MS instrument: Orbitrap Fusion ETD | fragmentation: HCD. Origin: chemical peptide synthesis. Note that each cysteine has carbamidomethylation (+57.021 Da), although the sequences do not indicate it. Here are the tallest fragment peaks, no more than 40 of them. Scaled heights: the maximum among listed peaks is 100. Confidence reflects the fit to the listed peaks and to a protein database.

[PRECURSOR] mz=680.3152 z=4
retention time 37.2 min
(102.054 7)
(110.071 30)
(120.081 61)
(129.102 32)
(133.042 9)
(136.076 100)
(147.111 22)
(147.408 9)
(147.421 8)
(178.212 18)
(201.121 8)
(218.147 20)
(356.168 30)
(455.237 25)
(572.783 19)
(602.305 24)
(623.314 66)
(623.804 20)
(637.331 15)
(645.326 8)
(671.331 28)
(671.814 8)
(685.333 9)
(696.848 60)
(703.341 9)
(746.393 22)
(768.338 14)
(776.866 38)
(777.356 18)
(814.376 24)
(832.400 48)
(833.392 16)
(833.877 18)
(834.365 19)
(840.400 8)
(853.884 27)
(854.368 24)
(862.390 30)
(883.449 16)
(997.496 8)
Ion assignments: 102.054 immonium E | 110.071 immonium H | 120.081 immonium F | 129.102 y(1)-H2O | 133.042 immonium C(cam) | 136.076 immonium Y | 147.111 y(1) | 201.121 y(2)-NH3 | 218.147 y(2) | 356.168 b(3) | 455.237 b(4) | 572.783 y(10)++ | 602.305 b(5) | 623.314 y(11)++ | 685.333 b(6)-H2O | 696.848 y(12)++ | 703.341 b(6) | 746.393 y(7) | 768.338 y(13)-NH3++ | 776.866 y(13)++ | 777.356 y(13)++ isotope | 814.376 b(7)-H2O | 832.400 b(7) | 833.392 b(7) isotope | 833.877 y(14)++ | 834.365 b(21)+++ | 853.884 y(15)-NH3++ | 862.390 y(15)++ | 883.449 y(8) | 997.496 y(9)
Match: FAHVFTEYGNCFTFNHGETLQAK [almost certain, 99%]
Precursor error: -0.6 ppm | Explained intensity: 85% | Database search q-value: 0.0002 | Neutral mass: 2717.232 Da | Termini: one end was not made by the enzyme